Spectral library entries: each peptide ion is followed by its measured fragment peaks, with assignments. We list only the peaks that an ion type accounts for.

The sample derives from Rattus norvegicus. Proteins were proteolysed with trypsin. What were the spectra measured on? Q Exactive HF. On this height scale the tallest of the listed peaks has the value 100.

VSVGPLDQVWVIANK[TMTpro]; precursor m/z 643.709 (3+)
159.092 84 imm W
159.113 9 a2
187.108 12 b2
258.160 9 internal VW-28
268.166 11 b3-18
286.155 9 internal VW
305.214 18 cleaved tag
326.171 11 internal PLD
343.197 7 b4
383.192 12 internal GPLD
451.320 49 y1
454.228 10 internal PLDQ
548.336 12 y2-17
553.298 10 internal PLDQV
565.363 92 y2
619.373 14 y3-17
636.400 100 y3
732.457 7 y4-17
749.484 58 y4
778.410 22 b8-18
796.420 24 b8
848.552 14 y5
877.477 16 b9-18
895.484 36 b9
1034.634 8 y6
1063.556 10 b10-18
1081.567 16 b10
1180.636 7 b11
Reliability: confident

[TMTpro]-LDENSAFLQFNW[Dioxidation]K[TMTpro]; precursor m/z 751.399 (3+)
120.081 97 imm F
242.150 8 internal LQ
305.215 13 cleaved tag
418.299 19 b1
451.320 52 y1
533.326 20 b2
652.363 12 y2-17
662.369 27 b3
669.390 24 y2
766.406 8 y3-17
776.412 26 b4
783.433 47 y3
835.449 11 a5
845.433 92 b5-18
863.443 54 b5
906.486 13 a6
913.474 8 y4-17
916.469 43 b6-18
930.500 47 y4
934.480 100 b6
1041.534 15 y5-17
1053.554 16 a7
1058.560 15 y5
1081.550 60 b7
1194.634 13 b8
Reliability: fairly confident

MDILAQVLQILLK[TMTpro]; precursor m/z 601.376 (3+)
199.180 8 internal IL-28
200.103 6 internal AQ
227.176 6 internal IL
242.150 12 internal LQ
247.075 22 b2
299.172 8 internal AQV
305.214 9 cleaved tag
313.187 8 internal LAQ
341.218 8 internal QVL
342.203 6 internal DIL
360.159 17 b3
412.255 8 internal LAQV
451.320 100 y1
544.280 7 b5
564.404 92 y2
672.339 13 b6
677.489 39 y3
771.408 27 b7
790.570 13 y4
884.490 7 b8
1012.549 7 b9
Reliability: confident